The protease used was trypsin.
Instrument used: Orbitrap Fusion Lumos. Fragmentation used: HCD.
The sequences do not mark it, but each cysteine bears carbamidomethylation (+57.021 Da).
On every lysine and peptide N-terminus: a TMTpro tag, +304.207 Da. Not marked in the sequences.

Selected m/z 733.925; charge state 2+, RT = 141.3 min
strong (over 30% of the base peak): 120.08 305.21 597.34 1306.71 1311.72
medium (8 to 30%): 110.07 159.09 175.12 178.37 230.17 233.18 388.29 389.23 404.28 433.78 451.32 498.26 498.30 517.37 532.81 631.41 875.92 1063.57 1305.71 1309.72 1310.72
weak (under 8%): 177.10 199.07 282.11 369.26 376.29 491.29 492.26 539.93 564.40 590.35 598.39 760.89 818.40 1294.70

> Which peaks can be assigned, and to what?
ion	m/z
y1+ +R	175.12
y8+	1063.57
b1+ +V	404.28
b2+ +L	517.37
b3+ +N	631.41
a1+	376.29
imm. F	120.08
imm. W	159.09
whole tag	305.21

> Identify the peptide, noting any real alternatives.
VLNFNTWIR, 99%

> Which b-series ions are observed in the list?
b1, b2 and b3.

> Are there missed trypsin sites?
Missed cleavages: none.

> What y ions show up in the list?
y1 and y8.

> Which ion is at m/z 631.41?
m/z 631.41: b3+, the first 3 residues (VLN), charge 1+.